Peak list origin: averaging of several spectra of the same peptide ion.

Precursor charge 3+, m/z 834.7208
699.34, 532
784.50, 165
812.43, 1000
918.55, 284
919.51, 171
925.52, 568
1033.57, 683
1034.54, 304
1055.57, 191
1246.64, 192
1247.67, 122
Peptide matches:
1) HDTESELIETTNVDAEQVTDQK, 0.90
PTMs: none
Chemical formula: C102H164N28O45
Monoisotopic mass: 2501.1405 Da
Explained intensity: 92%
Cleavages seen: 6 of 21
Order taken from the database: H1-E6, E9-T11, N12-V13, A15-K22
Peak assignments: b6 699.34; b7 812.43; y8 918.55; y8 isotope 919.51; b8 925.52; y9 1033.57; y9 isotope 1034.54; y11 1246.64; y11 isotope 1247.67

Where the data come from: Derived from Zea mays. The data were collected using HCD fragmentation. Fragment masses are of low resolution, good to about 0.5 m/z.